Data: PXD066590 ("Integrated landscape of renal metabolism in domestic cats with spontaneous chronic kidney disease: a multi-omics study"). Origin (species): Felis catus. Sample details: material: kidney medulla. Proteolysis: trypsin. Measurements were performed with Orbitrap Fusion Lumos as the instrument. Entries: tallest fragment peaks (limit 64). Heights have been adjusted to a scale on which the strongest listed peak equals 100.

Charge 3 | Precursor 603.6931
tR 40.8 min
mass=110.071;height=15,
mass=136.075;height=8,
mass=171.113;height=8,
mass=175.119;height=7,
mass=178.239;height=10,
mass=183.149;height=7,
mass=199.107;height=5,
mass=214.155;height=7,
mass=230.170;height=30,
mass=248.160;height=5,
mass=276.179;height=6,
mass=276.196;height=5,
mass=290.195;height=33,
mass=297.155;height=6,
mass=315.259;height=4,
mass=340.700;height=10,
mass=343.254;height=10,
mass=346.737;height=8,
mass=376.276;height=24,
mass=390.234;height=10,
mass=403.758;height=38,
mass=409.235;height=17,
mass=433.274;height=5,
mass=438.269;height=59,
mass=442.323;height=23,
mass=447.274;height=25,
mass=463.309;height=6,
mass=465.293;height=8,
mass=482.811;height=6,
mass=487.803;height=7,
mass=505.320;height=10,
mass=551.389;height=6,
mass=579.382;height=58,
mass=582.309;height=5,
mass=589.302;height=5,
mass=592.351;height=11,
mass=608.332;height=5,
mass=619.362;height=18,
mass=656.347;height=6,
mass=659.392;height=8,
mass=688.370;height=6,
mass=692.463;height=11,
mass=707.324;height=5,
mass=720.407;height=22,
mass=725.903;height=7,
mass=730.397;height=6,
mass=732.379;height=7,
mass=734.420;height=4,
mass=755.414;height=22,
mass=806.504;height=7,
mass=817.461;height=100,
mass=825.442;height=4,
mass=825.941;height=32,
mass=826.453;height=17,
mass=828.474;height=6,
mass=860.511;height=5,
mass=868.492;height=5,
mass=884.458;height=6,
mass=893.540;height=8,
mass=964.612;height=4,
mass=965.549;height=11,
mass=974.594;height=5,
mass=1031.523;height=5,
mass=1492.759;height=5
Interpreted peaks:
y1: 376.276
y2: 505.320
y3: 619.362
y4: 720.407
y5: 817.461
y5++: 409.235
b1: 343.254
b2: 442.323
b3: 579.382
b3++: 290.195
b4: 692.463
b4++: 346.737
b5: 806.504
b5++: 403.758
b6: 893.540
b6++: 447.274
b6-H2O++: 438.269
b7-H2O: 974.594
b7-H2O++: 487.803
a1: 315.259
a3: 551.389
internal PT-CO: 171.113
internal PT: 199.107
imm. H: 110.071
cleaved tag: 230.170
Putative peptide: [+229.1629]-IVHINSVPTNEK[+229.1629], probability 0.99
Mods: a TMT 6/10/11-plex tag on the N-terminus and a TMT 6/10/11-plex tag on K12; Monoisotopic mass: 1808.0562 Da; Matched intensity: 64%; Taxon: Felis catus; Order not fixed by the main ion series: none